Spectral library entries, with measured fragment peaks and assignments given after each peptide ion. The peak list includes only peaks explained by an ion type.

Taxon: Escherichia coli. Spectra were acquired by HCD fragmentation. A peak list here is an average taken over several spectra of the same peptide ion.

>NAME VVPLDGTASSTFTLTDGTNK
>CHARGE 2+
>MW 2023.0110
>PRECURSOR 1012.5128
# ProductMz | Relative | label
147.113 | 4.8 | y1
171.149 | 21.9 | a2
183.149 | 58.0 | internal-PL-CO
197.128 | 2.8 | internal-VP
199.144 | 12.6 | b2
211.144 | 30.1 | internal-PL
212.103 | 3.1 | internal-GTA-H2O
229.119 | 2.5 | internal-LD
230.114 | 4.2 | internal-GTA
244.129 | 8.1 | y2-NH3
261.156 | 12.8 | y2
296.197 | 6.8 | b3
310.213 | 2.2 | internal-VPL
326.171 | 72.5 | internal-PLD
362.204 | 4.6 | y3
383.191 | 14.7 | internal-PLDG
401.215 | 5.7 | y4-H2O
419.225 | 41.6 | y4
484.240 | 14.1 | internal-PLDGT
534.252 | 19.4 | y5
555.277 | 14.4 | internal-PLDGTA
617.288 | 3.8 | y6-H2O
635.299 | 37.3 | y6
748.383 | 20.2 | y7
749.397 | 5.0 | y7 M+1
831.415 | 3.6 | y8-H2O
849.432 | 27.1 | y8
904.440 | 38.5 | y18-H2O++
913.445 | 100.0 | y18++
962.978 | 3.6 | y19++
963.465 | 5.1 | y19++ M+1
978.482 | 3.3 | y9-H2O
996.500 | 24.0 | y9
1097.547 | 24.6 | y10
1166.569 | 4.3 | y11-H2O
1184.580 | 37.1 | y11
1253.600 | 7.6 | y12-H2O
1271.614 | 66.1 | y12
1324.639 | 5.8 | y13-H2O
1342.650 | 47.9 | y13
1443.698 | 14.4 | y14
1482.711 | 5.9 | y15-H2O
1500.720 | 33.3 | y15
1597.738 | 8.9 | y16-H2O
1615.745 | 43.1 | y16
1728.833 | 8.3 | y17
1825.888 | 15.9 | y18
Reliability: 99%

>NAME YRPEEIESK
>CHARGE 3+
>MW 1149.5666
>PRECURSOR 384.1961
# ProductMz | Relative | label
129.102 | 100.0 | y1-H2O
130.087 | 33.1 | y1-NH3
136.076 | 48.0 | immonium Y
147.113 | 33.6 | y1
173.093 | 3.1 | y3-H2O++
216.134 | 10.4 | y2-H2O
234.145 | 41.6 | y2
303.145 | 57.7 | b2-NH3
320.172 | 26.2 | b2
345.178 | 33.4 | y3-H2O
356.145 | 7.2 | internal-PEE
363.185 | 11.5 | y3
476.275 | 8.1 | y4
518.271 | 9.8 | a4
546.268 | 28.0 | b4
605.319 | 4.0 | y5
647.315 | 17.8 | a5
657.295 | 3.8 | b5-H2O
675.310 | 23.4 | b5
Reliability: 99%

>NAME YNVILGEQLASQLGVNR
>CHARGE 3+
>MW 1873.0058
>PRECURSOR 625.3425
# ProductMz | Relative | label
136.076 | 82.3 | immonium Y
175.119 | 25.3 | y1
261.088 | 8.4 | b2-NH3
272.135 | 8.4 | y2-NH3
278.113 | 84.5 | b2
300.155 | 20.9 | internal-LGE
315.130 | 17.3 | internal-GEQ
327.202 | 8.4 | internal-NVI
377.181 | 49.1 | b3
413.239 | 86.6 | internal-ILGE
445.251 | 100.0 | y4
490.266 | 15.8 | b4
558.335 | 51.6 | y5
686.393 | 16.0 | y6
773.425 | 64.4 | y7
844.458 | 38.6 | y8
917.474 | 18.3 | b8
Reliability: 99%

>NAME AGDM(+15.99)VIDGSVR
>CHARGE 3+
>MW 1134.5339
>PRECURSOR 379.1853
# ProductMz | Relative | label
129.066 | 9.2 | b2
158.092 | 2.6 | y1-NH3
169.097 | 1.6 | internal-SV-H2O
172.108 | 3.3 | y3-H2O++
175.119 | 18.5 | y1
185.165 | 3.0 | internal-VI-CO
187.108 | 2.1 | internal-SV
213.160 | 1.7 | internal-VI
216.098 | 1.6 | a3
244.093 | 58.8 | b3
257.160 | 2.2 | y2-NH3
274.187 | 2.3 | y2
361.219 | 1.5 | y3
418.241 | 36.3 | y4
516.245 | 1.8 | y5-NH3
533.268 | 39.0 | y5
628.342 | 1.3 | y6-H2O
629.320 | 2.3 | y6-NH3
646.352 | 100.0 | y6
745.421 | 44.6 | y7
Reliability: 99%